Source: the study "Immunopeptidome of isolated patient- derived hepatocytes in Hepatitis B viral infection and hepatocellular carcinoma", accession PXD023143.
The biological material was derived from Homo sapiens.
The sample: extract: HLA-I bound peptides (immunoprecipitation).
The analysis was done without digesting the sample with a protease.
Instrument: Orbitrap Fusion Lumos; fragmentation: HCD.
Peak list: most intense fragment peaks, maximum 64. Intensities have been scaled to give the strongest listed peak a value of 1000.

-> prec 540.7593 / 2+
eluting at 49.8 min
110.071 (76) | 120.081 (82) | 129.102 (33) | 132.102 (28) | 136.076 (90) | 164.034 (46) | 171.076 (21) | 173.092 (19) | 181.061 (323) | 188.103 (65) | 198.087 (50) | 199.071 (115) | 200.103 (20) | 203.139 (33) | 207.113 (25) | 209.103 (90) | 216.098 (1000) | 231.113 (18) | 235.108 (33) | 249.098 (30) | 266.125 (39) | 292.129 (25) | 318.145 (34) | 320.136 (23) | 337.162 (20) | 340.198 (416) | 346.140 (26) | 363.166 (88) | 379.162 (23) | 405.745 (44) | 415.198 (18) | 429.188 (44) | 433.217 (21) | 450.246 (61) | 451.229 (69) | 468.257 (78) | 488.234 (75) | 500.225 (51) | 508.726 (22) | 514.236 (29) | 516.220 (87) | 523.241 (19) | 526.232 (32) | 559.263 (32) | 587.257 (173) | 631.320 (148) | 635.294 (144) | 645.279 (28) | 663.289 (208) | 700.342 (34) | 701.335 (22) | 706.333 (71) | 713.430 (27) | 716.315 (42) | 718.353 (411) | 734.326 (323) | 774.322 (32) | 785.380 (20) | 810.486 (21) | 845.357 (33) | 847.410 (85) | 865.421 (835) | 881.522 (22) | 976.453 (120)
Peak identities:
y1 +I 132.102
y2 +A 203.139
y3 +H 340.198
y4 +Q 468.257
y5 +Y 631.320
y6 +S 718.353
y7 +F 865.421
y7++ 433.217
b2 +SQ 216.098
b3 +F 363.166
y4-H2O 450.246
y4-NH3 451.229
y6-H2O 700.342
y7-H2O 847.410
y8-NH3 976.453
y8-H2O++ 488.234
b2-H2O 198.087
b2-NH3 199.071
b3-NH3 346.140
a2 188.103
internal-FS-CO 207.113
internal-HA 209.103
internal-FS 235.108
internal-QH 266.125
internal-YQ 292.129
internal-QHA 337.162
internal-SYQ 379.162
internal-YQH 429.188
internal-YQHA 500.225
internal-SYQH 516.220
internal-QFSY 526.232
immonium H 110.071
immonium F 120.081
immonium Y 136.076
Suggested sequence: SQFSYQHAI (99%)
Modified residues: none; Chemical formula: C49H69N13O15; Theoretical neutral mass: 1079.5036 Da; Mass error: +0.4 ppm; Protein: Eukaryotic translation initiation factor 3 subunit H (EIF3H, O15372); Protein's organism: Homo sapiens; Measured neutral mass: 1079.504 Da; Residues whose order the peaks leave open: S1-Q2